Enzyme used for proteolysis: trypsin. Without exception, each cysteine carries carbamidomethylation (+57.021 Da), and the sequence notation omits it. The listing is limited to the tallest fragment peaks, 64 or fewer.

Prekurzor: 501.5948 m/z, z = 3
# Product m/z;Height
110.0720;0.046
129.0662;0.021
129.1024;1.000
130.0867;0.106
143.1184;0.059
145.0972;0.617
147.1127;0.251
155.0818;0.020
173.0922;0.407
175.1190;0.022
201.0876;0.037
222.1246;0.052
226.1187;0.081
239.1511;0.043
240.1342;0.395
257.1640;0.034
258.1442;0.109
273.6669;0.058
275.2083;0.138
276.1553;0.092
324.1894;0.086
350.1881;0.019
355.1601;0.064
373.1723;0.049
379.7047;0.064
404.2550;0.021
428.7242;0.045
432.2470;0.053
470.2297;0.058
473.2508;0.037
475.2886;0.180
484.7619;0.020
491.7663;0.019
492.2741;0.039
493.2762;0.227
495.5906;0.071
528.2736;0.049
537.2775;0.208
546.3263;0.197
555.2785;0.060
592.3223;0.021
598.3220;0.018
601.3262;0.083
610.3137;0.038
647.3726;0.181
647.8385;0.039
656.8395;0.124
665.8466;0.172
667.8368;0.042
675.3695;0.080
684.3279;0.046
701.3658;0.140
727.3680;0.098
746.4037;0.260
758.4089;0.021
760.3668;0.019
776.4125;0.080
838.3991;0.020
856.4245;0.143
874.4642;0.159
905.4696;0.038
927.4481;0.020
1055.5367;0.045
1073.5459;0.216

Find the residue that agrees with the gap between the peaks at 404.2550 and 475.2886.
Subtraction gives 71.0336, which matches the residue mass of alanine (A) (71.0371).

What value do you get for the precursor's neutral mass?
It comes to 1501.763 Da, via (m/z − 1.00728) × 3.

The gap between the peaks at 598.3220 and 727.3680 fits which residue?
Observed difference: 129.0460. Matching residue: glutamate (E). Residue mass: 129.0426.

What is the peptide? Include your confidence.
1. TAEKPAEETAAEKK - 0.99

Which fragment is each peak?
147.1127 y1 +K, 275.2083 y2 +K, 404.2550 y3 +E, 475.2886 y4 +A, 546.3263 y5 +A, 273.6669 y5 2+, 647.3726 y6 +T, 324.1894 y6 2+, 776.4125 y7 +E, 1073.5459 y10 +PAE, 537.2775 y10 2+, 601.3262 y11 2+ +K, 665.8466 y12 2+ +E, 701.3658 y13 2+ +A, 173.0922 b2 +TA, 598.3220 b6, 727.3680 b7 +E, 129.1024 y1-H2O, 130.0867 y1-NH3, 758.4089 y7-H2O, 379.7047 y7-H2O 2+, 1055.5367 y10-H2O, 528.2736 y10-H2O 2+, 592.3223 y11-H2O 2+, 656.8395 y12-H2O 2+, 155.0818 b2-H2O, 838.3991 b8-H2O, 470.2297 b9-H2O 2+, 145.0972 a2, 495.5906 precursor-H2O 3+, 201.0876 internal AE, 240.1342 internal EK-H2O, 258.1442 internal EK, 373.1723 internal ETAA

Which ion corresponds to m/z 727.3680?
m/z 727.3680: b7, the first 7 residues (TAEKPAE), charge 1+.